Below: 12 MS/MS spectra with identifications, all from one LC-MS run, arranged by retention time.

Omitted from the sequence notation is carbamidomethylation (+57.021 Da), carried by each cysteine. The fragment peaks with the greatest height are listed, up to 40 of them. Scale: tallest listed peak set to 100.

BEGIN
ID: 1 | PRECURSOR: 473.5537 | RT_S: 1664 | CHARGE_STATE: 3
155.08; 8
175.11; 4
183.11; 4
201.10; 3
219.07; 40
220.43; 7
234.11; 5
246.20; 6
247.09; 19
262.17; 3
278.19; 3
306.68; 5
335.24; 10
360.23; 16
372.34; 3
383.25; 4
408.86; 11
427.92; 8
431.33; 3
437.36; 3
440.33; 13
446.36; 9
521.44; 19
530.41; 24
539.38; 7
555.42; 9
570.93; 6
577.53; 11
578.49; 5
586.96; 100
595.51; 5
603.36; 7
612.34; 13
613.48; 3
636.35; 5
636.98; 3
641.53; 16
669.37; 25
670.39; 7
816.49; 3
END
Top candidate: M[Oxidation]VLENFGGDGHAR
Confidence: 99%
Lower-ranked matches: none
Mass error: -1.1 ppm
Intensity explained: 76%
Peak assignments:
y1: 175.11
a2: 219.07
y2: 246.20
b2: 247.09
y5++: 278.19
y6++: 306.68
y7++: 335.24
b3: 360.23
y3: 383.25
y8++: 408.86
y4: 440.33
y10-H2O++: 521.44
y10++: 530.41
y5: 555.42
y11++: 586.96
b5: 603.36
y6: 612.34
y6 isotope: 613.48
y12++: 636.35
y7: 669.37
y7 isotope: 670.39
y8: 816.49

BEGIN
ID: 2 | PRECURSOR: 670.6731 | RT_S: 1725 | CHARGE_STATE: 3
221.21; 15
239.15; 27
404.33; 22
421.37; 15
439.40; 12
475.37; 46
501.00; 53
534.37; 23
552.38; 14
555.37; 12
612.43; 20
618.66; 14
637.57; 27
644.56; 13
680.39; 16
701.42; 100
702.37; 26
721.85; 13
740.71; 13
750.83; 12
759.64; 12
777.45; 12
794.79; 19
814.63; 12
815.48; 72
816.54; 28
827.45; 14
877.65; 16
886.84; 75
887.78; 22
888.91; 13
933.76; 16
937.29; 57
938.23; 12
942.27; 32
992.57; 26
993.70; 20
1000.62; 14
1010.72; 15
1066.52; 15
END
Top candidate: HTTVLQNTDGKNPEAWAK
Confidence: 99%
Lower-ranked matches: none
Mass error: +0.4 ppm
Intensity explained: 71%
Protein's organism: Ovis aries
Peak assignments:
b2-H2O: 221.21
b2: 239.15
y3: 404.33
b4-H2O: 421.37
b4: 439.40
y4: 475.37
y9++: 501.00
b10++ or b5-H2O: 534.37
b5: 552.38
b6: 680.39
y6: 701.42
y6 isotope: 702.37
b14-H2O++: 759.64
b7-NH3 or y14-H2O++: 777.45
y7: 815.48
y7 isotope: 816.54
y16-H2O++ or b8-H2O: 877.65
y16++: 886.84
y17++: 937.29
b9-H2O: 992.57
b9-H2O isotope: 993.70
y9: 1000.62

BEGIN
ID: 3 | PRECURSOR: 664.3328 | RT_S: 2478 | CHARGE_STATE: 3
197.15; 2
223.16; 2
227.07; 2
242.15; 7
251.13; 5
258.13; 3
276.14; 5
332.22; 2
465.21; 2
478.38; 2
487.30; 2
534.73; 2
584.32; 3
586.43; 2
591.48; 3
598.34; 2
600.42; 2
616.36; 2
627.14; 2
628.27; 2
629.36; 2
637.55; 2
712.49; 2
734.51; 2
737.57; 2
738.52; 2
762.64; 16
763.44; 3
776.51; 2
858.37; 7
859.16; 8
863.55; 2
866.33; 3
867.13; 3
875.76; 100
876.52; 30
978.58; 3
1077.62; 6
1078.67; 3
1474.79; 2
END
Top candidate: LKPEPDTLCAEFKADEK
Confidence: 90%
Lower-ranked matches: none
Mass error: +2.4 ppm
Intensity explained: 54%
Peak assignments:
b2: 242.15
y2-H2O: 258.13
y2: 276.14
y13++: 762.64
b15++: 858.37
y15++: 875.76

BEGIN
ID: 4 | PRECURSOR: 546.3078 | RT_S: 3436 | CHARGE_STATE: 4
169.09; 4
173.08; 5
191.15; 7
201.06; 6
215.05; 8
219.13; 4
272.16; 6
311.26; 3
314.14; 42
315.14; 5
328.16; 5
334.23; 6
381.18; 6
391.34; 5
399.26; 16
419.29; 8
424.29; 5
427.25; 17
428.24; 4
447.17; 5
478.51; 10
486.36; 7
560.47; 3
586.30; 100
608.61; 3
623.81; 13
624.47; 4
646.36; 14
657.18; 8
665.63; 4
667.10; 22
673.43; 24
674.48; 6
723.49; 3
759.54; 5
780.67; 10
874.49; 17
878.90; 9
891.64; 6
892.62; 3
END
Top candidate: VDVIPVNLPGEHGQRLPVSR
Confidence: 90%
Lower-ranked matches: none
Mass error: +0.1 ppm
Intensity explained: 55%
Peak assignments:
b2: 215.05
b3: 314.14
a4: 399.26
b4: 427.25
y16+++: 586.30
y17+++: 623.81
y12++: 667.10
y13++: 723.49
y14++: 780.67
y16++: 878.90

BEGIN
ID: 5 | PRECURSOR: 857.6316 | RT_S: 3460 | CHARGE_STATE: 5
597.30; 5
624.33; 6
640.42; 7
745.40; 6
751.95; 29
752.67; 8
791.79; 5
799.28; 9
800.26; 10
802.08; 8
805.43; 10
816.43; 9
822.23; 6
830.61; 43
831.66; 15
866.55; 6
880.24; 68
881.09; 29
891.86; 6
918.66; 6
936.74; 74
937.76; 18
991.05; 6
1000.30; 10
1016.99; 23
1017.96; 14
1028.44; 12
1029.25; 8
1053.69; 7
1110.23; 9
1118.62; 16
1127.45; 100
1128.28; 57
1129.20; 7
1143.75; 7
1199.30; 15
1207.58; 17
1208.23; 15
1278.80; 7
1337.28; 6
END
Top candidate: KPPDADGCLHADPDLGVLCPTGCQLQDTLVKQERPVRK
Confidence: 90%
Lower-ranked matches: none
Mass error: -0.8 ppm
Intensity explained: 54%
Peak assignments:
b6: 624.33
b14++: 745.40
y19+++: 751.95
y13++ or y20-H2O+++: 799.28
b15++: 802.08
y20+++: 805.43
b23+++: 816.43
b16++: 830.61
b17++: 880.24
b18++: 936.74
y17++: 1028.44
y19++: 1127.45
y20++: 1207.58

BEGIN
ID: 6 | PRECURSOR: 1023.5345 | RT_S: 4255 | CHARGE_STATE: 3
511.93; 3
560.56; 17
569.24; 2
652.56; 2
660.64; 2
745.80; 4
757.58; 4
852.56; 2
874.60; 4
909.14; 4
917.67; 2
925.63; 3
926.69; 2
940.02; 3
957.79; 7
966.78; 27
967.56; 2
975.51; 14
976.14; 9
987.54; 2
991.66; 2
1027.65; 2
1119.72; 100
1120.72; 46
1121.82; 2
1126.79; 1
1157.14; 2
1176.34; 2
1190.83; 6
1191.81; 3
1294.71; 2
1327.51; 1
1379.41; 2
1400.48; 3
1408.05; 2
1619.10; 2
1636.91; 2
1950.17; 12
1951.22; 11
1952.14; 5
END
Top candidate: THAAGTPSEPSATVTVEELAPPPAPTLTVAR
Confidence: 90%
Lower-ranked matches: none
Mass error: -0.3 ppm
Intensity explained: 81%
Peak assignments:
y10++: 511.93
y11++: 560.56
y13++: 652.56
y7: 757.58
b9: 852.56
b18-H2O++: 874.60
y9: 925.63
y9 isotope: 926.69
b19++: 940.02
b20-H2O++: 966.78
b20++: 975.51
y11: 1119.72
y11 isotope: 1120.72
y12: 1190.83
y12 isotope: 1191.81
b17: 1636.91
b20: 1950.17
b20 isotope: 1951.22

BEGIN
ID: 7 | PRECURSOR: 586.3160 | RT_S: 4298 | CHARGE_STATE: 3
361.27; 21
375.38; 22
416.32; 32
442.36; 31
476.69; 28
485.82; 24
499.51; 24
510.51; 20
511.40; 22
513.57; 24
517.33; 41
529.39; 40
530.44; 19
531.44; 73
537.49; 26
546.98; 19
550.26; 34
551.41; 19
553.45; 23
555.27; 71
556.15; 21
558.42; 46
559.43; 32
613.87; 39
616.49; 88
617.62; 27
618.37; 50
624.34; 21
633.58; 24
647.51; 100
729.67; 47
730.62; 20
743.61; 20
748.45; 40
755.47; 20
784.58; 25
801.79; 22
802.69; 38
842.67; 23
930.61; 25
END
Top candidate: AAGHDINYLALSGVLSR
Confidence: 90%
Lower-ranked matches: none
Mass error: -0.3 ppm
Intensity explained: 21%
Peak assignments:
y3: 375.38
y5: 531.44
b12++: 613.87
y6: 618.37
b13-H2O++: 633.58
b15++: 748.45
y8: 802.69

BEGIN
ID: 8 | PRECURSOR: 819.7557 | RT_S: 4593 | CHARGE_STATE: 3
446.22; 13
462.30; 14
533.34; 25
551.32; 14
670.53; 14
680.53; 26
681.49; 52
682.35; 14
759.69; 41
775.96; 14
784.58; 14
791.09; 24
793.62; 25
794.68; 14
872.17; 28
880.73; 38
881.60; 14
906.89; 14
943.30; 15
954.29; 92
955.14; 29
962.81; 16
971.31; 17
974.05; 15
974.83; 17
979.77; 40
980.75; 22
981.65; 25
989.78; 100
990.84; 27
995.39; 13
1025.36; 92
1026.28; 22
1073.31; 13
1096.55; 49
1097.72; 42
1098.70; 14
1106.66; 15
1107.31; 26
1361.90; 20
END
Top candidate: SSAYAAFQNRPPSTWLTAYVVK
Confidence: 90%
Lower-ranked matches: none
Mass error: -1.5 ppm
Intensity explained: 66%
Peak assignments:
b5-H2O: 462.30
b6-H2O: 533.34
b6: 551.32
y6: 680.53
y12++: 681.49
y13++: 759.69
y21+++: 791.09
y7: 793.62
y7 isotope: 794.68
y15++: 880.73
y16++: 954.29
y8: 979.77
y8 isotope: 980.75
y17++: 989.78
y18++: 1025.36
b10: 1096.55
b10 isotope: 1097.72
y19++ or b20++: 1106.66
y12: 1361.90

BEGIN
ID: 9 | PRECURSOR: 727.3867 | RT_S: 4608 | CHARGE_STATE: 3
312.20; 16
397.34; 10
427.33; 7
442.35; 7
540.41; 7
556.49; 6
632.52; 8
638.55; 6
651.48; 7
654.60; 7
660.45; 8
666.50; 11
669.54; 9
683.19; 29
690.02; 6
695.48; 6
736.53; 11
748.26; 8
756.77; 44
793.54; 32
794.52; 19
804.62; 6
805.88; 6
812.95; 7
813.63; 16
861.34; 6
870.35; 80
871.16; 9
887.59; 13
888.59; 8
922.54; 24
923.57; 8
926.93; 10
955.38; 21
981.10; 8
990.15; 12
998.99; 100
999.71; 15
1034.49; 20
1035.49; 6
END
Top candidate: LASGINLFTNNLEGPVLDHR
Confidence: 99%
Lower-ranked matches: none
Mass error: -0.1 ppm
Intensity explained: 77%
Peak assignments:
y2: 312.20
y7++: 397.34
y3: 427.33
b5: 442.35
y4: 540.41
b6: 556.49
y11++: 632.52
b7-H2O: 651.48
y18+++: 666.50
b7: 669.54
y12++: 683.19
y6: 736.53
y13++: 756.77
y7: 793.54
y7 isotope: 794.52
y14++: 812.95
y15++: 870.35
y8: 922.54
y8 isotope: 923.57
y16++: 926.93
y17++: 955.38
y18++: 998.99
y19++: 1034.49

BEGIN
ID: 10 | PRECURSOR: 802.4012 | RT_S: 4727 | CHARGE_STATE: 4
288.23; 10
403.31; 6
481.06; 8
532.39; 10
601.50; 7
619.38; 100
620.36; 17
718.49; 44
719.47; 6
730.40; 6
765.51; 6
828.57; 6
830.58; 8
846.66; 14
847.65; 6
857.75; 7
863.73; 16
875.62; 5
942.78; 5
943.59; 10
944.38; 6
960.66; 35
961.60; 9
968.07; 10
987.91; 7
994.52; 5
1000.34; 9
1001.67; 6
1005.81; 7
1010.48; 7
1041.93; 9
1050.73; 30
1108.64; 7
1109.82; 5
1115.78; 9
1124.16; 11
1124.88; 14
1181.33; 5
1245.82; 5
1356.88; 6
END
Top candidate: NIVEILRGDFAKANNNDNTFNQVSEDLR
Confidence: 99%
Lower-ranked matches: none
Mass error: +0.1 ppm
Intensity explained: 74%
Peak assignments:
y2: 288.23
y3: 403.31
y8++: 481.06
y4: 532.39
y5-H2O: 601.50
y5: 619.38
y5 isotope: 620.36
y6: 718.49
b22+++: 830.58
y7: 846.66
y7 isotope: 847.65
b23+++: 863.73
y8: 960.66
y8 isotope: 961.60
b26-H2O+++: 968.07
b18++: 1000.34
b9: 1010.48
b19++: 1050.73
b20++: 1124.16
b21++: 1181.33
b12: 1356.88

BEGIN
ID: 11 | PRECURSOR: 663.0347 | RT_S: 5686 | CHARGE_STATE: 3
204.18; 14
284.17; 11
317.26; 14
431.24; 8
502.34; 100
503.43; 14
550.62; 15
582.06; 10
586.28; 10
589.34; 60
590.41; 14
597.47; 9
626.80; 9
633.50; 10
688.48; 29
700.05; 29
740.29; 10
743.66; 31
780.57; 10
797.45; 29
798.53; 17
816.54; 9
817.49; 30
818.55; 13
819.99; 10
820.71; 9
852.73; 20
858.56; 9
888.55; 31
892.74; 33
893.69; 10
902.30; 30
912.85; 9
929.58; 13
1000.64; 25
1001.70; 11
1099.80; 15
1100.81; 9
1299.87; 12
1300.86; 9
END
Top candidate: ALVFGGELAAAVAEVSGQLGK
Confidence: 99%
Lower-ranked matches: none
Mass error: +1.8 ppm
Intensity explained: 80%
Peak assignments:
y2: 204.18
b3: 284.17
y3: 317.26
b4: 431.24
y5: 502.34
y5 isotope: 503.43
b12++: 550.62
b13++: 586.28
y6: 589.34
y6 isotope: 590.41
y7: 688.48
b15++: 700.05
b16++: 743.66
y8: 817.49
y8 isotope: 818.55
y18++: 852.73
b9: 858.56
y9: 888.55
b19++: 892.74
y19++: 902.30
b10: 929.58
b11: 1000.64
b11 isotope: 1001.70
b12: 1099.80
b12 isotope: 1100.81
b14: 1299.87
b14 isotope: 1300.86

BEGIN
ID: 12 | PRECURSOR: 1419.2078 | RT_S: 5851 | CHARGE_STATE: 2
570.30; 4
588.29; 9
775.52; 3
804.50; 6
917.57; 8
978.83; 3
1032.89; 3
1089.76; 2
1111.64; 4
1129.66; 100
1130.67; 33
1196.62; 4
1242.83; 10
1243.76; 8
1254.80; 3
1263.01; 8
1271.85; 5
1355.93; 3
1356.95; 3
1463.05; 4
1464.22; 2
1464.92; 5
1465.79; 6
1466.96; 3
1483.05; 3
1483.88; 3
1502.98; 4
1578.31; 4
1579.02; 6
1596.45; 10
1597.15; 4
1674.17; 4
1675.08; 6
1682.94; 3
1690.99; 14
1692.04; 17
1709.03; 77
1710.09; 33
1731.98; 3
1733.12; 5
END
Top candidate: EVFAPSSIFQDNFLIPDISEPGTWK
Confidence: 90%
Lower-ranked matches: none
Mass error: +1.8 ppm
Intensity explained: 83%
Peak assignments:
y5-H2O: 570.30
y5: 588.29
y7: 804.50
y8: 917.57
b9: 978.83
b10-NH3: 1089.76
y10-H2O: 1111.64
y10: 1129.66
y10 isotope: 1130.67
y11: 1242.83
y11 isotope: 1243.76
y12: 1355.93
y12 isotope: 1356.95
b13-H2O: 1464.92
b13-NH3: 1465.79
b13-NH3 isotope: 1466.96
y13: 1502.98
b14-NH3: 1579.02
b15-H2O: 1690.99
b15-NH3: 1692.04
b15: 1709.03
b15 isotope: 1710.09
y15: 1731.98

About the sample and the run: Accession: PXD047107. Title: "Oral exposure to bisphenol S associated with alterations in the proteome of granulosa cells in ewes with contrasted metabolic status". The sample was sourced from Ovis aries. The sample: strain: Ile-de-France; material: granulosa cells from preovulatory follicles; fraction: gel band 1. Cleaved with trypsin. The peptides were measured on LTQ Orbitrap Velos. Expect fragment mass errors of up to 0.5 m/z.